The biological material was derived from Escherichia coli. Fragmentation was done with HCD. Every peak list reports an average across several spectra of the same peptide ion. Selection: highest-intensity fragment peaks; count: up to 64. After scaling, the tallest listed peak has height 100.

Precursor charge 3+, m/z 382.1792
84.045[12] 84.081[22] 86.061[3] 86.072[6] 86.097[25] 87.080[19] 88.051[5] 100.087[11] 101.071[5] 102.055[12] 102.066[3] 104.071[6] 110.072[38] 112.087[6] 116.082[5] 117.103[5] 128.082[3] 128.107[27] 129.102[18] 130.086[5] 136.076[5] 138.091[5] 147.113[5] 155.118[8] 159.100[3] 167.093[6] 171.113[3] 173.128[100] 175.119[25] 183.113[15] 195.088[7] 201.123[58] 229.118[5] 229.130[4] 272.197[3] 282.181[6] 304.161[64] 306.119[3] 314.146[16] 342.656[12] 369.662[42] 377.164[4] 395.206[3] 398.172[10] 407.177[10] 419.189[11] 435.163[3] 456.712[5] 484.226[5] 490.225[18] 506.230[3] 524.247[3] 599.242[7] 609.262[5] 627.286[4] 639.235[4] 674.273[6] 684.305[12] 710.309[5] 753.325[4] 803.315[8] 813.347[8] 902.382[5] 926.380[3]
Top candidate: VTV[Dioxidation]EGHADER
Match confidence: 99%
Formula: C45H73N15O20
Monoisotopic mass: 1143.5156 Da
Explained intensity: 57%
Bonds covered: 8 of 9
Organism: Escherichia coli
Residues whose order the peaks leave open: V1-T2
Annotated peaks:
84.045 imm. E-H2O
102.055 imm. E
110.072 imm. H
112.087 imm. R-NH3
167.093 internal-GH-CO
173.128 a2
175.119 y1
183.113 b2-H2O
195.088 internal-GH
201.123 b2
304.161 y2
314.146 y5 2+
342.656 y6 2+
398.172 y7-H2O 2+
407.177 y7 2+
419.189 y3
490.225 y4
627.286 y5
684.305 y6
813.347 y7